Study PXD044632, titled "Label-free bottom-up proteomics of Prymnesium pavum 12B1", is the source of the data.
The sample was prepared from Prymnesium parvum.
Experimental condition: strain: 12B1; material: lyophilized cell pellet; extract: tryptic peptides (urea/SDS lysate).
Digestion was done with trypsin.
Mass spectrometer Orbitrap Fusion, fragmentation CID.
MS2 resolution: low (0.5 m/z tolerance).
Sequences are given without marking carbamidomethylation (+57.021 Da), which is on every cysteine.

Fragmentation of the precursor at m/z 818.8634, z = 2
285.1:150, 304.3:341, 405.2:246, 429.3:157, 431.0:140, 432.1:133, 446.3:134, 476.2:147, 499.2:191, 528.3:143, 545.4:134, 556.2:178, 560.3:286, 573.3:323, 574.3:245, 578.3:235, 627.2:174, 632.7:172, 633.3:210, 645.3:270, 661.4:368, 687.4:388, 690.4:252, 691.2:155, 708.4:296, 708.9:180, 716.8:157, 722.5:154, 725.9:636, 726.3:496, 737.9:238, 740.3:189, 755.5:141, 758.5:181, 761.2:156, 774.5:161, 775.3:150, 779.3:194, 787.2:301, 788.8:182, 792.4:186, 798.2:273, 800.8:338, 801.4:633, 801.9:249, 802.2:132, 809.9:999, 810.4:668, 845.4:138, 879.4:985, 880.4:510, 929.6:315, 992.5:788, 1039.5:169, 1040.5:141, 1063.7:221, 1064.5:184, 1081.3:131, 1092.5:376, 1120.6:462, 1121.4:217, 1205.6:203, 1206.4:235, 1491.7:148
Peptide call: ADADGSGALSMTEFHK
Confidence in the match: 99%
Modifications: none; Chemical formula: C68H105N19O26S; Calculated monoisotopic mass: 1635.7199 Da; Explained intensity: 41%; Cleavages seen: 10 of 15; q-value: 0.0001; Taxon: Prymnesium parvum
Identified fragments: 560.3 [y4]; 661.4 [y5]; 792.4 [y6]; 879.4 [y7]; 992.5 [y8]; 1120.6 [y10]; 690.4 [y13++]; 725.9 [y14++]; 574.3 [b7]; 645.3 [b8]; 845.4 [b10]; 1206.4 [b13]; 499.2 [b6-H2O]; 556.2 [b7-H2O]; 627.2 [b8-H2O]; 740.3 [b9-H2O]; 809.9 [precursor-H2O++]; 880.4 [y7 iso1]; 1121.4 [y10 iso1]